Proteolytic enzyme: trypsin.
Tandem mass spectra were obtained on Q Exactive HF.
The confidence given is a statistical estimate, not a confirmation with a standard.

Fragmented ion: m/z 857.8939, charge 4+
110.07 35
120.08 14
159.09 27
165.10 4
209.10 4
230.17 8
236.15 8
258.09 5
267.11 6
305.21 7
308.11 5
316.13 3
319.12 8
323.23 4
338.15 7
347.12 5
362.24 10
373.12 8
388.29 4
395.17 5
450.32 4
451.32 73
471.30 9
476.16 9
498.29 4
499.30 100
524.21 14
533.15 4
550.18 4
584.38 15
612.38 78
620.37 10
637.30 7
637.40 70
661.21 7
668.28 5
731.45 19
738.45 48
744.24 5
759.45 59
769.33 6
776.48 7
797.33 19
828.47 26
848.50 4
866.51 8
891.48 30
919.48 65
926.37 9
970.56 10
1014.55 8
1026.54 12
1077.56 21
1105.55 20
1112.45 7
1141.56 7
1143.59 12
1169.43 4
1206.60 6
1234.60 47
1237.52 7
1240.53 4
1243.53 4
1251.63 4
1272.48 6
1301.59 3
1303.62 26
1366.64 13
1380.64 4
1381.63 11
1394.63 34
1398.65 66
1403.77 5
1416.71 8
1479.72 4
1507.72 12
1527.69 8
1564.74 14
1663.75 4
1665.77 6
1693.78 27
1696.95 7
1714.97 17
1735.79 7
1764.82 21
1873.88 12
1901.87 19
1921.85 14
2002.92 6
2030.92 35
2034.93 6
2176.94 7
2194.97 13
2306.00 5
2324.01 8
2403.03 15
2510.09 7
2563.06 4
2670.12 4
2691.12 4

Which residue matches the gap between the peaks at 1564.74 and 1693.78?
Measured gap 129.04 versus residue mass 129.04: a match to glutamate (E).

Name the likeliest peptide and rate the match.
- [+304.2071]-GHLFC[+57.0215]WEC[+57.0215]LGEAHEPC[+57.0215]DC[+57.0215]QTWK[+304.2071]	confident, 99%

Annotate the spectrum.
y1+ (451.32), y2+ (637.40), y3+ (738.45), y4+ (866.51), y5+ (1026.54), y6+ (1141.56), y7+ (1301.59), y8+ (1398.65), y9+ (1527.69), y11+ (1735.79), y13+ (1921.85), y14+ (2034.93), y15+ (2194.97), y16+ (2324.01), y17+ (2510.09), y18+ (2670.12), b1+ (362.24), b2+ (499.30), b3+ (612.38), b4+ (759.45), b5+ (919.48), b6+ (1105.55), b7+ (1234.60), b8+ (1394.63), b9+ (1507.72), b10+ (1564.74), b11+ (1693.78), b12+ (1764.82), b13+ (1901.87), b14+ (2030.92), b17+ (2403.03), b18+ (2563.06), b19+ (2691.12), y2-NH3+ (620.37), y4-H2O+ (848.50), y8-H2O+ (1380.64), y8-NH3+ (1381.63), y15-H2O+ (2176.94), y16-H2O+ (2306.00), a2+ (471.30), a3+ (584.38), a4+ (731.45), a5+ (891.48), a6+ (1077.56), a7+ (1206.60), a8+ (1366.64), a9+ (1479.72), a13+ (1873.88), a14+ (2002.92), AH internal (209.10), PC[+57.0215] internal (258.09), HE internal (267.11), FC[+57.0215] internal (308.11), WE internal (316.13), C[+57.0215]W-CO internal (319.12), EAH internal (338.15), C[+57.0215]W internal (347.12), PC[+57.0215]D internal (373.12), GEAH internal (395.17), C[+57.0215]WE internal (476.16), PC[+57.0215]DC[+57.0215] internal (533.15), PC[+57.0215]DC[+57.0215]Q internal (661.21), H immonium (110.07), F immonium (120.08), W immonium (159.09), cleaved tag (305.21)

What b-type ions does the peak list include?
b1, b2, b3, b4, b5, b6, b7, b8, b9, b10, b11, b12, b13, b14, b17, b18 and b19.

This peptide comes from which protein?
Ankyrin repeat and IBR domain-containing protein 1 (Ankib1, D4A731), residues 462 to 483.

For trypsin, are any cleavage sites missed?
Zero.

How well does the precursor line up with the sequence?
The calculated m/z comes out at 857.8946, for an error of -0.8 ppm.